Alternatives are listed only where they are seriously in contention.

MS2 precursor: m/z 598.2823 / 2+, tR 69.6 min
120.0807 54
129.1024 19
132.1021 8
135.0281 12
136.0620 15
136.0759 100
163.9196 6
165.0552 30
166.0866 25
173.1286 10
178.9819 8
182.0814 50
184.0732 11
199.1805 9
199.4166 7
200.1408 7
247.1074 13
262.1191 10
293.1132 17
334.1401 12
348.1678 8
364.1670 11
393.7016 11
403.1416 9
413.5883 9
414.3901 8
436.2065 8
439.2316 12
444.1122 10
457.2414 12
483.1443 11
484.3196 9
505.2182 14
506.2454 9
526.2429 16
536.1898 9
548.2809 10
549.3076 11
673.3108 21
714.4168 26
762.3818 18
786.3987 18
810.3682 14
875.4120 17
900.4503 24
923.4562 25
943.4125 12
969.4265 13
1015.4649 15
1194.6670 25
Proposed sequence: M(ox)QHIFLNNY
Assignment confidence: high
Lower-ranked matches: -
PTMs: oxidation on M1; Molecular formula: C54H78N14O15S; Calculated mass: 1194.5492 Da; Precursor neutral mass: 1194.550 Da
Assignments: y1 182.08, b4 526.24, b5 673.31, b6 786.40, b6++ 393.70, b7 900.45, Imm-F 120.08, Imm-Y 136.08

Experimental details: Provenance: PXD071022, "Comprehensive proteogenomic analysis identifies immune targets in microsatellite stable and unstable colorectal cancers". The specimen is from Homo sapiens. Enzyme field: none; sample not digested. Which instrument? Orbitrap Ascend.